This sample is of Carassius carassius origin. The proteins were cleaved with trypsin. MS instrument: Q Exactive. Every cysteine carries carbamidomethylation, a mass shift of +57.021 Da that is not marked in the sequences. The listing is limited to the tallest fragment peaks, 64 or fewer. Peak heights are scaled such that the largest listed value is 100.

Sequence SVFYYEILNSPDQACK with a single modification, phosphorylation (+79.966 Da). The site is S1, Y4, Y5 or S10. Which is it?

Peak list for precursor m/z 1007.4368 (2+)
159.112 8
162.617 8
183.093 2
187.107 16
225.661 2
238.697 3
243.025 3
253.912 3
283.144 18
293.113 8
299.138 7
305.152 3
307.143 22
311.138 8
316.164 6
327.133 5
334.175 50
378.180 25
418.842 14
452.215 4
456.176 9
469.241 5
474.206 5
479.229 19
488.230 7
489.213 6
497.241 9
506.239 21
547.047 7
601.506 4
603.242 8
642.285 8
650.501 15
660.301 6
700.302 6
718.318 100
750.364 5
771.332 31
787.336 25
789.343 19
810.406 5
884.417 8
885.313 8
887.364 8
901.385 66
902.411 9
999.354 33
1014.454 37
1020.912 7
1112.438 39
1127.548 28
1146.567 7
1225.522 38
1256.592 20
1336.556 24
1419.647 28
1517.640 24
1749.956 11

S10 accounts for y8 at 999.354, y9 at 1112.438 and y10 at 1225.522, which Y5 cannot do. With the modification on S10 there is a fit to y8 at 999.354, y9 at 1112.438 and y10 at 1225.522; with it on Y4 there is not. Placement on S10 fits b3 at 334.175, y9 at 1112.438 and y10 at 1225.522; placement on S1 does not. It is on S10, making the peptide SVFYYEILNS[+79.9663]PDQACK.

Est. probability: 99%
Fragment matches: a2 (159.112); b2 (187.107); int(FY-CO) (283.144); int(YE) (293.113); int(YY-CO) (299.138); y2 (307.143); int(FY) (311.138); b3-H2O (316.164); int(YY) (327.133); b3 (334.175); y3 (378.180); int(YYE) (456.176); a4 (469.241); b4-H2O (479.229); y4-H2O (488.230); y4-NH3 (489.213); b4 (497.241); y4 (506.239); int(FYYE) (603.242); b5-H2O (642.285); b5 (660.301); y6-H2O (700.302); y6 (718.318); b6-H2O (771.332); y7-H3PO4 (787.336); b6 (789.343); b7-H2O (884.417); y7 (885.313); y8-H3PO4 (901.385); y8 (999.354); y9-H3PO4 (1014.454); y9 (1112.438); y10-H3PO4 (1127.548); y10 (1225.522); y11-H3PO4 (1256.592); y11-H2O (1336.556); y12-H3PO4 (1419.647); y12 (1517.640)